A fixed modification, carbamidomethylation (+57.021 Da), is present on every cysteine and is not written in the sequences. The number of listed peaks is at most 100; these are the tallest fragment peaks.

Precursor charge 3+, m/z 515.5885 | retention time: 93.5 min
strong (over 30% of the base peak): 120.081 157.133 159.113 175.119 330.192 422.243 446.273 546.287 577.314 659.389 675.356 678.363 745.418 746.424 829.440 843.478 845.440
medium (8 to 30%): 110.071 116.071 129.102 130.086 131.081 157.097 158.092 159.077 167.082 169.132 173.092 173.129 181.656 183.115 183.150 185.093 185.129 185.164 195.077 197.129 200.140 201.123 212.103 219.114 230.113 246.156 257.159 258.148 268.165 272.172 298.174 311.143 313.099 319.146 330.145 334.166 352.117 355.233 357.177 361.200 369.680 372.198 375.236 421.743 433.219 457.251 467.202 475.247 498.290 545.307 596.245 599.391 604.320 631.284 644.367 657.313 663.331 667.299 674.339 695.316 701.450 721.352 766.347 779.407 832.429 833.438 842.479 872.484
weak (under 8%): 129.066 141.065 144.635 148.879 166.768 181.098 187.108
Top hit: GSGHQEVATTMATVR (prob. 99%)
Molecular formula: C62H105N21O23S; Monoisotopic mass: 1543.7413 Da; Mass error: +1.5 ppm; Cleavages seen: 9 of 14; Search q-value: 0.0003; Neutral mass: 1543.744 Da; Stretches of unproven order: G1-Q5, T13-V14
Assignments:
m/z 110.071: imm(H)
m/z 158.092: y1-NH3
m/z 175.119: y1
m/z 257.159: y2-NH3
m/z 357.177: internal-QEV
m/z 375.236: y3
m/z 446.273: y4
m/z 467.202: b5
m/z 577.314: y5
m/z 596.245: b6
m/z 663.331: y12-H2O++
m/z 678.363: y6
m/z 695.316: b7
m/z 766.347: b8
m/z 779.407: y7
m/z 832.429: y8-H2O

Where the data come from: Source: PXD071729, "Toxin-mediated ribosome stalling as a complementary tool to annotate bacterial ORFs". In terms of species, the sample is from Mycobacterium tuberculosis H37Rv. Protease: trypsin. Source instrument: Orbitrap Eclipse.